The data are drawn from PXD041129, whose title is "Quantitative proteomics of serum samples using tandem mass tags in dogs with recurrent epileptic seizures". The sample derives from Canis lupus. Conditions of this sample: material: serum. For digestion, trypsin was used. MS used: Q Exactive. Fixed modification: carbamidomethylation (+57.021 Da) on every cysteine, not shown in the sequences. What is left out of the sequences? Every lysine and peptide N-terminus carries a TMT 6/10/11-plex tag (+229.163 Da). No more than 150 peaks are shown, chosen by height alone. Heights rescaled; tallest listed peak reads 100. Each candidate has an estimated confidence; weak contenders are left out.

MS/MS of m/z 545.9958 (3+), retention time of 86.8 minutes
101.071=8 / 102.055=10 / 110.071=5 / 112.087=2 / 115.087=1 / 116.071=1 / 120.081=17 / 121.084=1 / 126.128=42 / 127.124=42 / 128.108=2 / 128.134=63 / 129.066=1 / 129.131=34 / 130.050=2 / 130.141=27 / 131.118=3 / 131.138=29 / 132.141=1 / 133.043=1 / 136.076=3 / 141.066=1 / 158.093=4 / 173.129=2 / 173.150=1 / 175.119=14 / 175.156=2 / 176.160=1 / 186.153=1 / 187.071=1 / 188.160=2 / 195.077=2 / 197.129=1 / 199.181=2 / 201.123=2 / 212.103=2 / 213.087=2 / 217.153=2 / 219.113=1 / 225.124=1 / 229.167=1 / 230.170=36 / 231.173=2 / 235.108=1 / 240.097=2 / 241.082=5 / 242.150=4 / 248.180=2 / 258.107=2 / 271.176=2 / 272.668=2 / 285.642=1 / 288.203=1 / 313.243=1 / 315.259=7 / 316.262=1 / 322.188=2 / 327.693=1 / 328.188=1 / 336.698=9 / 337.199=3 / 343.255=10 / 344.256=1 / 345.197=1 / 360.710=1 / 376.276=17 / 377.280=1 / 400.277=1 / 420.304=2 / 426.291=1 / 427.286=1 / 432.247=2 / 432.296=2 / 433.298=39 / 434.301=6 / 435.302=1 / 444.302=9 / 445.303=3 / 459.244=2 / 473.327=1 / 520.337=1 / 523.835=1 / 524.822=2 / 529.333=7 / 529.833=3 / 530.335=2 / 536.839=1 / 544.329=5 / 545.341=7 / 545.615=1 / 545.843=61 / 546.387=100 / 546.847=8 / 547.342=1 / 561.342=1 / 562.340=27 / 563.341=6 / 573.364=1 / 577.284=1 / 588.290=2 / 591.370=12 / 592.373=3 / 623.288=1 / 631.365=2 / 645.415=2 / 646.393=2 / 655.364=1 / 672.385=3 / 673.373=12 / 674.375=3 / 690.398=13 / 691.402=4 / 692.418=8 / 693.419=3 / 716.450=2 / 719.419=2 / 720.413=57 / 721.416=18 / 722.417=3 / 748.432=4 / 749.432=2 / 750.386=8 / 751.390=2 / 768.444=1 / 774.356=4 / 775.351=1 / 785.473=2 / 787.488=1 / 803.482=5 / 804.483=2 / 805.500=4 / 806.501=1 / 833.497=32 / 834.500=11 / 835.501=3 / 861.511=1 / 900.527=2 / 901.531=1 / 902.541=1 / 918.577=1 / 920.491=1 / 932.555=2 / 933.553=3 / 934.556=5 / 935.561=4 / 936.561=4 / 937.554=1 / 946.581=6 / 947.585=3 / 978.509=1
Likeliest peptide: ITFELLQEGK
How sure: 0.99
Modifications: only the fixed ones | Formula: C70[13C]8H128N14[15N]2O21 | Monoisotopic mass: 1634.9649 Da | Precursor error: +0.4 ppm | Cleavages seen: 9 of 9 | Protein: Alpha-1-B glycoprotein (A1BG, A0A8I3MIF9) | Residues: 532-541 | Taxon: Canis lupus | Precursor neutral mass: 1634.966 Da | Order not shown by the fragments: none
Assigned peaks: 128.134: reporter, 720.413: b4, 126.128: reporter, 127.124: reporter, 433.298: y2, 230.170: cleaved tag, 129.131: reporter, 833.497: b5, 131.138: reporter, 562.340: y3, 130.141: reporter, 721.416: b4 13C, 376.276: y1, 120.081: immonium F, 690.398: y4, 673.373: y4-NH3, 591.370: b3, 834.500: b5 13C, 343.255: b1, 102.055: immonium E, 336.698: y4-H2O²⁺, 444.302: b2, 101.071: immonium Q, 692.418: a4, 315.259: a1, 434.301: y2 13C, 563.341: y3 13C, 946.581: b6, 803.482: y5, 544.329: y3-H2O, 805.500: a5, 691.402: y4 13C, 242.150: LQ internal, 337.199: y4-H2O²⁺ 13C, 674.375: y4-NH3 13C, 722.417: b4 13C2, 672.385: y4-H2O, 693.419: a4 13C, 592.373: b3 13C, 835.501: b5 13C2, 445.303: b2 13C, 947.585: b6 13C, 258.107: QE internal, 240.097: QE-H2O internal, 231.173: cleaved tag 13C, 785.473: y5-H2O, 217.153: y2²⁺, 804.483: y5 13C, 272.668: y3-H2O²⁺, 121.084: immonium F 13C, 806.501: a5 13C, 344.256: b1 13C, 426.291: b2-H2O, 187.071: EG internal, 377.280: y1 13C, 435.302: y2 13C2, 316.262: a1 13C, 132.141: reporter 13C, 573.364: b3-H2O